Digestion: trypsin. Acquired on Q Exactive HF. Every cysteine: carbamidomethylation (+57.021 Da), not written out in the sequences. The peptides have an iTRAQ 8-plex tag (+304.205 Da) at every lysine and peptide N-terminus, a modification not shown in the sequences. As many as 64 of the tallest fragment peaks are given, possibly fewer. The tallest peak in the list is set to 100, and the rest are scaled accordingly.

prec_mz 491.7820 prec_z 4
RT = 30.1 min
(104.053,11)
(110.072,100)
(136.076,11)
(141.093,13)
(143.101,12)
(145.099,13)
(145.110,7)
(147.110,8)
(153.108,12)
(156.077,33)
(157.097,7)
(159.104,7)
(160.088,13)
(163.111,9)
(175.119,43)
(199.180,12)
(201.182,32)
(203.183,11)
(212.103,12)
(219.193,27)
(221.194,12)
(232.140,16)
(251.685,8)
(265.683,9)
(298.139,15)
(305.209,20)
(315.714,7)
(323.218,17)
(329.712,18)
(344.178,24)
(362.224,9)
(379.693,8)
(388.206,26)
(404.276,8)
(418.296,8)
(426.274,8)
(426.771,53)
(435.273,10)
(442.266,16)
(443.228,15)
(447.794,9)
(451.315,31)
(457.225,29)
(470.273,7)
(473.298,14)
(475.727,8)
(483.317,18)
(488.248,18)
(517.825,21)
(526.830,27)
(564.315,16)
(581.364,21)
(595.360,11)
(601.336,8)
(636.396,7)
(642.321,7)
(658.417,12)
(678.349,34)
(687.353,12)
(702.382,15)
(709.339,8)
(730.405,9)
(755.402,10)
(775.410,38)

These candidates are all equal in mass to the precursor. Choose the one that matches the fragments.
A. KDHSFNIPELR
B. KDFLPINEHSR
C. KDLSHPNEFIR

C
Matched b and y ions per candidate: 2 for A, 2 for B and 10 for C.

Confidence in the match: firm, 99%
Ions assigned:
immonium H 110.072
b2^2 426.771
y1 175.119
y6 775.410
y5 678.349
b4^2 526.830
y6^2 388.206
b4-H2O^2 517.825
b3^2 483.317
y4 564.315
b5^2 595.360
y3 435.273
y6-NH3^2 379.693